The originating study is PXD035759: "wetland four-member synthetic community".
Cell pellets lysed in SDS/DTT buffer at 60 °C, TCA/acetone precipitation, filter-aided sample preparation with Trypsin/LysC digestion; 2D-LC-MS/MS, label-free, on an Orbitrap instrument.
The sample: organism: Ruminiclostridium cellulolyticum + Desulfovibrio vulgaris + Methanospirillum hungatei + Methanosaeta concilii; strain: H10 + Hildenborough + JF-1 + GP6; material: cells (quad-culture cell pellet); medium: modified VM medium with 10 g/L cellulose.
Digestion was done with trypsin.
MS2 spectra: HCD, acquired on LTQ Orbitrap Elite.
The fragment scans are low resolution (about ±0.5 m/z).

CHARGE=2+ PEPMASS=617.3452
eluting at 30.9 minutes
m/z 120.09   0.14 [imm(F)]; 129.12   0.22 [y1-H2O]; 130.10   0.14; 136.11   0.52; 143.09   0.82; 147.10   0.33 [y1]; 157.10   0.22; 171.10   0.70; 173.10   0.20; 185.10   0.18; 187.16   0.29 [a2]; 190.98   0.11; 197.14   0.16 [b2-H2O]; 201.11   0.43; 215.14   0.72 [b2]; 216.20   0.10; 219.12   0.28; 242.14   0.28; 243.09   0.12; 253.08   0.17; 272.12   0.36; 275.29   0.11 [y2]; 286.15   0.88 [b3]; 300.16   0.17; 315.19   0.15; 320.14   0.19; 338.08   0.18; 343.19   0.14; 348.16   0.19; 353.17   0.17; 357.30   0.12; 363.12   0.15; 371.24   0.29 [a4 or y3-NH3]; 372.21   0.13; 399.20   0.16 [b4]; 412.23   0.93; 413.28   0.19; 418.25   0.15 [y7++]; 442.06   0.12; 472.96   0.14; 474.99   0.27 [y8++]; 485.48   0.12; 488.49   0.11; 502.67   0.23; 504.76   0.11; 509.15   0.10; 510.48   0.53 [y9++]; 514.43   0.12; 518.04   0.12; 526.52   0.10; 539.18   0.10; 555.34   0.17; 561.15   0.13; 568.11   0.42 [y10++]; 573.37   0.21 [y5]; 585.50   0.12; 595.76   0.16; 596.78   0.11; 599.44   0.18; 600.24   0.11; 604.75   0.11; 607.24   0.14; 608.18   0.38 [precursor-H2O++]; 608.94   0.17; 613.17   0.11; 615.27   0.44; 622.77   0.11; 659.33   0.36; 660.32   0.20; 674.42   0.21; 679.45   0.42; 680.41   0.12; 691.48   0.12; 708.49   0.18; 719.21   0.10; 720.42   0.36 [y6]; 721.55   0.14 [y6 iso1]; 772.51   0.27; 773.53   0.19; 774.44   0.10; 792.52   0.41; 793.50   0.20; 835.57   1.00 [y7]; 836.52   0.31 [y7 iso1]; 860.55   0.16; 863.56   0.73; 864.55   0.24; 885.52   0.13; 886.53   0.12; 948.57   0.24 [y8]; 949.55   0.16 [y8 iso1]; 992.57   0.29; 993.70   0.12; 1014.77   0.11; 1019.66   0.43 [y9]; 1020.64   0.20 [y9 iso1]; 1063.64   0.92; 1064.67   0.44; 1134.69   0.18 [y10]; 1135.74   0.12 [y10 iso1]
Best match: VDAIDFANLKK, confident, 99%
Precursor error: -0.5 ppm
Explained intensity: 33%
Backbone bonds with an ion: 8 of 10
Protein match: cellulase (Ccel_0286, B8I593)
Protein positions: 77-87
Precursor neutral mass: 1232.676 Da
Specificity: one end was not made by the enzyme